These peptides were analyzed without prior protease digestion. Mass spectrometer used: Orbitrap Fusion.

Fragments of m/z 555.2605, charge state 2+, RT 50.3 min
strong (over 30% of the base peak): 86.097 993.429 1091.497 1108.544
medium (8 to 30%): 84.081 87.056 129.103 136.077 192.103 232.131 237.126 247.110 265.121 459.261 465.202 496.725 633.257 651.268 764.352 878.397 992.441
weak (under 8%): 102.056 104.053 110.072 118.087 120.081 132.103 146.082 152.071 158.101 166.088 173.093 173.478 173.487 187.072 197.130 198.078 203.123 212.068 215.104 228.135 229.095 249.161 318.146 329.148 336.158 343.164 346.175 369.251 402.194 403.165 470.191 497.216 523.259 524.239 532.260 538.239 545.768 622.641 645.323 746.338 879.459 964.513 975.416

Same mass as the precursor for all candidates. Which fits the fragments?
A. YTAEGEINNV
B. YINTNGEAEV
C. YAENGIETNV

A, sequence YTAEGEINNV. Number of matched b and y ions: 12 for A, 2 for B and 4 for C.

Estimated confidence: 99%
Assigned peaks:
imm(L/I) 86.10
imm(N) 87.06
imm(E) 102.06
y_1+ 118.09
imm(Y) 136.08
internal-TA 173.09
internal-EG 187.07
y_2-NH3+ 215.10
internal-IN 228.14
internal-NN 229.10
y_2+ 232.13
a_2+ 237.13
b_2-H2O+ 247.11
b_2+ 265.12
b_3-H2O+ 318.15
y_3-NH3+ 329.15
b_3+ 336.16
y_3+ 346.18
y_4+ 459.26
b_4+ 465.20
b_6-H2O+ 633.26
y_6+ 645.32
b_6+ 651.27
b_7-H2O+ 746.34
b_7+ 764.35
b_8+ 878.40
b_9-NH3+ 975.42
b_9+ 992.44